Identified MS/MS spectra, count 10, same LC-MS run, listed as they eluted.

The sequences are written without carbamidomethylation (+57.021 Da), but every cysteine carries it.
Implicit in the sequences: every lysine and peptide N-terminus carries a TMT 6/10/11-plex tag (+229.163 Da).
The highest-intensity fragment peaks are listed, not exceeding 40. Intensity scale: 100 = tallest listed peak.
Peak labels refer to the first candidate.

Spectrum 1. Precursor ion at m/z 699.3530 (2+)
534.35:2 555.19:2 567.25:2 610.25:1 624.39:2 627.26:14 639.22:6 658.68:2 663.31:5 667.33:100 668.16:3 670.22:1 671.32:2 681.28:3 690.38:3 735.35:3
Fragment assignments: y4 (663.31), b4 (735.35), p-H2O 2+ (690.38)
Suggested sequence: M[+15.9949]ENDESAK
Match probability: 0.90
PTMs: oxidation on M1; Elemental formula: C51[13C]8H98N12[15N]2O22S; Theoretical neutral mass: 1396.6910 Da; Precursor error: +0.3 ppm; Protein's organism: Homo sapiens

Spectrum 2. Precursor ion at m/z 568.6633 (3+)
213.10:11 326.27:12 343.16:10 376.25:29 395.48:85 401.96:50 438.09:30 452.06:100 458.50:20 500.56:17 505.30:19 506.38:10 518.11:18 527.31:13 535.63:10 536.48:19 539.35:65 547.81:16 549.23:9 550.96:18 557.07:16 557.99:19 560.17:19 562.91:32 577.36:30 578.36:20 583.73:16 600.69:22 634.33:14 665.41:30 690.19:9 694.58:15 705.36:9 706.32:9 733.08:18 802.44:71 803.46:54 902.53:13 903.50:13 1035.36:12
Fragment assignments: y1 +K (376.25), y2 +E (505.30), y3 +E (634.33), y4 +A (705.36), y5 +P (802.44), y5 2+ (401.96), y6 2+ +L (458.50), b1 +L (343.16), b3 +PH (577.36), b5 2+ +PD (395.48), b6 +L (902.53), b6 2+ (452.06), b7 2+ +P (500.56), b9 2+ +AE (600.69), a3 (549.23), p-H2O 3+ (562.91)
Suggested sequence: LPHPDLPAEEK
Match probability: 0.99
PTMs: only the fixed ones; Elemental formula: C72[13C]8H128N16[15N]2O22; Theoretical neutral mass: 1702.9660 Da; Precursor error: +1.2 ppm; Protein's organism: Homo sapiens

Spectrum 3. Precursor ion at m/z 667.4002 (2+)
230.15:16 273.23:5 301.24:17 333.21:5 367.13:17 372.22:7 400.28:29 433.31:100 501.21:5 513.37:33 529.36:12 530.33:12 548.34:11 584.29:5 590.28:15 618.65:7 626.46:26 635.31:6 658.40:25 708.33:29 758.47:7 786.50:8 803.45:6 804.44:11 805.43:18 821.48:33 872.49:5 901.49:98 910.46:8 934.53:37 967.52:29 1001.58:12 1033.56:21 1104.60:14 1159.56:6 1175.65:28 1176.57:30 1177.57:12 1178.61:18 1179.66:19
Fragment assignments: y2 +GK (433.31), y3 +D (548.34), y4 +C (708.33), y5 +L (821.48), y6 +L (934.53), y7 +V (1033.56), b1 +A (301.24), b2 +V (400.28), b3 +L (513.37), b4 +L (626.46), b5 +C (786.50), b6 +D (901.49), y5-H2O (803.45), y5-NH3 (804.44), a1 (273.23), a2 (372.22), a5 (758.47), p-H2O 2+ (658.40)
Suggested sequence: AVLLCDGK
Match probability: 0.99
PTMs: only the fixed ones; Elemental formula: C53[13C]8H106N12[15N]2O16S; Theoretical neutral mass: 1332.7841 Da; Precursor error: +1.3 ppm; Protein's organism: Homo sapiens

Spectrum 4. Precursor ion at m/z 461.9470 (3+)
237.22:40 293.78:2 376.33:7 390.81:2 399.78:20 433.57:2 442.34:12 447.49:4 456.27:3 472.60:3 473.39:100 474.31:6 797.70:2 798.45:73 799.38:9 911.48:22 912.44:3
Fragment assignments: y1 +K (376.33), y2 +P (473.39), y2 2+ (237.22), y6 2+ (472.60), b5 (798.45), b5 2+ (399.78), b6 +I (911.48), b6-H2O 2+ (447.49), y2 M+1 (474.31), b5 M+1 (799.38), b6 M+1 (912.44)
Suggested sequence: LPDDQIPK
Match probability: 0.99
PTMs: only the fixed ones; Elemental formula: C57[13C]8H108N12[15N]2O18; Theoretical neutral mass: 1382.8175 Da; Precursor error: +1.2 ppm; Protein's organism: Homo sapiens

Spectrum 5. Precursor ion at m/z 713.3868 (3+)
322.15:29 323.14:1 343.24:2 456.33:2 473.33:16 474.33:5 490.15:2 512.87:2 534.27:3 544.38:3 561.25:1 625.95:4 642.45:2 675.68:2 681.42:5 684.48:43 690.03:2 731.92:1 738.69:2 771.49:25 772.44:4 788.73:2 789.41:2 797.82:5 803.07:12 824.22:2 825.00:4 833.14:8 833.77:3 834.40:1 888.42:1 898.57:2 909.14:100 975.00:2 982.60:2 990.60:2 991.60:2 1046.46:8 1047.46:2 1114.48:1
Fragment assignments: y2 +FR (322.15), y4 +PD (534.27), y9 (1114.48), y11 2+ +PR (684.48), y15 2+ (898.57), b4 (642.45), b5 +E (771.49), b9 2+ (625.95), b11 2+ +QP (738.69), b12 2+ +E (803.07), b14 2+ +PD (909.14), y13-H2O 2+ (789.41), y14-H2O 2+ (833.14), b5 M+1 (772.44)
Suggested sequence: LISVEPRPEQPEPDFR
Match probability: 0.99
PTMs: only the fixed ones; Elemental formula: C93[13C]4H153N24[15N]O29; Theoretical neutral mass: 2137.1371 Da; Precursor error: +0.7 ppm; Protein's organism: Homo sapiens

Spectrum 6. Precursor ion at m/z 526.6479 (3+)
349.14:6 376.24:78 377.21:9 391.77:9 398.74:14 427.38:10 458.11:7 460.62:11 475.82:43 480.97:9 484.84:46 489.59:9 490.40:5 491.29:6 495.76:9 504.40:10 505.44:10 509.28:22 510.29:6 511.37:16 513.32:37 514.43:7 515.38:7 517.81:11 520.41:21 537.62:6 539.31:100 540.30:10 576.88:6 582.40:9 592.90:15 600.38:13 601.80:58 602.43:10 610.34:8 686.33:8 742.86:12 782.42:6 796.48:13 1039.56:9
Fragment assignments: y1 +K (376.24), y2 +Y (539.31), y3 +A (610.34), y5 +GD (782.42), y5 2+ (391.77), y7 2+ +PV (489.59), b3 +GII (513.32), b4 +S (600.38), b5 2+ +P (349.14), b6 +V (796.48), b6 2+ (398.74), b7 2+ +G (427.38), b8 2+ +D (484.84), b9 +A (1039.56), b9 2+ (520.41), b10 2+ +Y (601.80), y7-H2O 2+ (480.97), b4-H2O (582.40), b8-H2O 2+ (475.82), b9-H2O 2+ (511.37), b10-H2O 2+ (592.90), y1 M+1 (377.21), b3 M+1 (514.43), y2 M+1 (540.30)
Suggested sequence: GIISPVGDAYK
Match probability: 0.99
PTMs: only the fixed ones; Elemental formula: C67[13C]8H122N14[15N]2O20; Theoretical neutral mass: 1576.9230 Da; Precursor error: -0.7 ppm; Protein's organism: Homo sapiens

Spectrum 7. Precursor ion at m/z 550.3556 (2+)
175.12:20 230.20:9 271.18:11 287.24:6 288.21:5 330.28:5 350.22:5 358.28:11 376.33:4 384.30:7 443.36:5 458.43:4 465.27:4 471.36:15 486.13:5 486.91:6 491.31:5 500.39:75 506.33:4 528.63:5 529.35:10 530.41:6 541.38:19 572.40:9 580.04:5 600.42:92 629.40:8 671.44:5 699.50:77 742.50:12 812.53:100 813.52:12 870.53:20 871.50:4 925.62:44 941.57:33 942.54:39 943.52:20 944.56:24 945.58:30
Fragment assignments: y1 +R (175.12), y2 +I (288.21), y4 +VL (500.39), y5 +E (629.40), y6 +I (742.50), y7 +A (813.52), b1 +G (287.24), b2 +A (358.28), b3 +I (471.36), b4 +E (600.42), b5 +V (699.50), b6 +L (812.53), b7 +I (925.62), y2-NH3 (271.18), y3-NH3 (384.30), a2 (330.28), a3 (443.36), a4 (572.40), a5 (671.44), p-H2O 2+ (541.38)
Suggested sequence: GAIEVLIR
Match probability: 0.99
PTMs: only the fixed ones; Elemental formula: C47[13C]4H91N12[15N]O13; Theoretical neutral mass: 1098.6964 Da; Precursor error: +0.2 ppm; Protein's organism: Homo sapiens

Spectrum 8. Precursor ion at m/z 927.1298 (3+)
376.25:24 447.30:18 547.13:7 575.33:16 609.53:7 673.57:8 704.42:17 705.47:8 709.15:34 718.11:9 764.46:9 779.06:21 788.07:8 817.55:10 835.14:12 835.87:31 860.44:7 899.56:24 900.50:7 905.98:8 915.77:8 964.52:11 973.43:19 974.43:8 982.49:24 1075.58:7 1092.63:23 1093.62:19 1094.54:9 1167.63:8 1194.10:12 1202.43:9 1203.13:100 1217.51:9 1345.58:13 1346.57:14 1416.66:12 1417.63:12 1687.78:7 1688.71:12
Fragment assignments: y1 +K (376.25), y2 +A (447.30), y3 +Q (575.33), y4 +E (704.42), y5 +L (817.55), y6 +M[+15.9949] (964.52), y7 +Q (1092.63), y7 2+ (547.13), y11 2+ (718.11), b5 (860.44), b6 +L (973.43), b8 +DE (1217.51), b8 2+ (609.53), b9 +Q (1345.58), b10 +A (1416.66), b10 2+ (709.15), b12 2+ +GT (788.07), b13 +I (1687.78), b19 2+ (1202.43), y7-NH3 (1075.58), b12-H2O 2+ (779.06), b13-H2O 2+ (835.87), b14-H2O 2+ (899.56), y10-H2O 2+ or b9 2+ (673.57), y4 M+1 (705.47), b6 M+1 (974.43), y7 M+1 (1093.62)
Suggested sequence: DQEEELDEQAGTIQM[+15.9949]LEQAK
Match probability: 0.99
PTMs: oxidation on M15; Elemental formula: C110[13C]8H193N27[15N]2O45S; Theoretical neutral mass: 2778.3635 Da; Precursor error: +1.5 ppm; Protein's organism: Homo sapiens

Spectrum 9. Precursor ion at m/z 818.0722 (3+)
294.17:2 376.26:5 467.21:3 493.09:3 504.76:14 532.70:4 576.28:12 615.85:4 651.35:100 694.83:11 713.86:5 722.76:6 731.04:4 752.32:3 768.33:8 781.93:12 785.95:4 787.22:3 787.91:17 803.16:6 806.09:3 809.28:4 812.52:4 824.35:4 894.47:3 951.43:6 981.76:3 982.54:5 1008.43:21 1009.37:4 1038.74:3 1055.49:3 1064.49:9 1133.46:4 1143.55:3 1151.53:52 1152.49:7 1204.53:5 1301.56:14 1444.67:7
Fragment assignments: y6 (824.35), y8 +PS (1008.43), y8 2+ (504.76), y10 +PV (1204.53), y11 +P (1301.56), y11 2+ (651.35), y12 2+ +S (694.83), b6 (894.47), b7 +G (951.43), b8 +L (1064.49), b9 +S (1151.53), b9 2+ (576.28), b12 +PPV (1444.67), b12 2+ (722.76), b9-H2O (1133.46), b10-H2O 2+ (615.85), b12-H2O 2+ (713.86), b14-H2O 2+ (806.09), y8 M+1 (1009.37), b9 M+1 (1152.49)
Suggested sequence: EAEAYTGLSPPVPSFNCEVR
Match probability: 0.90
PTMs: only the fixed ones; Elemental formula: C105[13C]4H167N26[15N]O35S; Theoretical neutral mass: 2451.1943 Da; Precursor error: +0.2 ppm; Protein's organism: Homo sapiens

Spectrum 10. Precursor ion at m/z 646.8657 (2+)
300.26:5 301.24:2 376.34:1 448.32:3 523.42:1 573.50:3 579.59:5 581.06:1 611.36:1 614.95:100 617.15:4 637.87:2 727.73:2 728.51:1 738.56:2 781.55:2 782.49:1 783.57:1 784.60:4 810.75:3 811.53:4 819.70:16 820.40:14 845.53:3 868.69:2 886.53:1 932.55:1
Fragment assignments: y3 +SWR (448.32), b5 (845.53)
Suggested sequence: LM[+15.9949]LLESWR
Match probability: 0.90
PTMs: oxidation on M2; Elemental formula: C56[13C]4H98N13[15N]O15S; Theoretical neutral mass: 1291.7161 Da; Precursor error: +0.6 ppm; Protein's organism: Homo sapiens

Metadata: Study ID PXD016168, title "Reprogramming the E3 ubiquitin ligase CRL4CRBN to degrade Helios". The sample comes from Homo sapiens. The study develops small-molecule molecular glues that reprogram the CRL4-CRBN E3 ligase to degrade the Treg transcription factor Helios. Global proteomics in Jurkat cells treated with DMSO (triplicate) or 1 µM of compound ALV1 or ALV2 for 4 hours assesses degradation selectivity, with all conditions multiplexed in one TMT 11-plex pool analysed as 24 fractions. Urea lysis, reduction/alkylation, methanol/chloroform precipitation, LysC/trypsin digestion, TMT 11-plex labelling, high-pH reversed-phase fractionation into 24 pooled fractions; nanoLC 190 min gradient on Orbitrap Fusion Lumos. Experimental condition: run type: fraction series; strain: Jurkat; material: cells; health: T-cell acute lymphoblastic leukemia cell line; time: 4 hours; tmt channels: vehicle (DMSO) x3, ALV1 1 µM, ALV2 1 µM; fraction: 2. The peptides result from digestion with trypsin. Precursors were fragmented using CID; instrument: Orbitrap Fusion Lumos. Fragment tolerance: 0.5 m/z.